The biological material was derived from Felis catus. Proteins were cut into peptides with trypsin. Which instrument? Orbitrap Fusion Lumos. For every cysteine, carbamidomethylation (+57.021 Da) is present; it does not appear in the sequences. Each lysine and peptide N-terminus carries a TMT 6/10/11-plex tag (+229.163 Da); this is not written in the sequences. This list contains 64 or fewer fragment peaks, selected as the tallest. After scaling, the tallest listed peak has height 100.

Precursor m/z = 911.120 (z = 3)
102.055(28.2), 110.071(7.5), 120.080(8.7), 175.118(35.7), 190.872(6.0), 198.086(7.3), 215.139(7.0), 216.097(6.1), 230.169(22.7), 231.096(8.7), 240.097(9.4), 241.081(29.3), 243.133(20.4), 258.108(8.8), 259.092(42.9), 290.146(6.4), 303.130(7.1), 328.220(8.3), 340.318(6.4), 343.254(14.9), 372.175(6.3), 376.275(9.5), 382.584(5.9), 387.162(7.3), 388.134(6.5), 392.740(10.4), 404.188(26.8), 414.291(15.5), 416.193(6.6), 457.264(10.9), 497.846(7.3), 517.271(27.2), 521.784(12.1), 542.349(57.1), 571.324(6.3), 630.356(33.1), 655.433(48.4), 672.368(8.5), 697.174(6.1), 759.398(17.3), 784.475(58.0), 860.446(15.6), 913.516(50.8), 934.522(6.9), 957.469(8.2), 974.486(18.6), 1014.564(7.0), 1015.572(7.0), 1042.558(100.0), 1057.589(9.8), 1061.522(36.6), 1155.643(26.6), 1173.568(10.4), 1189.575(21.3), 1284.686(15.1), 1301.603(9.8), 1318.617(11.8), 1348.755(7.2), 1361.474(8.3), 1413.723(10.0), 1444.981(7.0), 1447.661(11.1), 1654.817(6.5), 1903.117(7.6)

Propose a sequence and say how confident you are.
{"IAQLEEELEEEQSNTELLNDR": "99%"}

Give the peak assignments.
imm. E = 102.06, y1 = 175.12, internal QS-H2O = 198.09, internal LE-CO = 215.14, internal QS = 216.10, tag ion = 230.17, internal TE = 231.10, internal EQ-H2O = 240.10, internal EE-H2O = 241.08, internal LE = 243.13, internal EQ = 258.11, internal EE = 259.09, y2 = 290.15, internal SNT = 303.13, b1 = 343.25, internal LEE = 372.18, y3-NH3 = 387.16, internal EEE = 388.13, y3 = 404.19, b2 = 414.29, internal TELL = 457.26, y4 = 517.27, b3 = 542.35, y5 = 630.36, b4 = 655.43, y6 = 759.40, b5 = 784.48, y7 = 860.45, b6 = 913.52, y8-NH3 = 957.47, y8 = 974.49, a7 = 1014.56, a7 M+1 = 1015.57, b7 = 1042.56, y9 = 1061.52, b8 = 1155.64, y10 = 1189.58, b9 = 1284.69, y11-NH3 = 1301.60, y11 = 1318.62, b10 = 1413.72, y12 = 1447.66

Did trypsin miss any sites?
Missed sites: 0.

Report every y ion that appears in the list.
y1, y2, y3, y4, y5, y6, y7, y8, y9, y10, y11 and y12.

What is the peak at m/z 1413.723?
m/z 1413.723 is assigned as b10, that is, the first 10 residues (IAQLEEELEE), charge 1+.

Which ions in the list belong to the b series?
b1, b2, b3, b4, b5, b6, b7, b8, b9 and b10.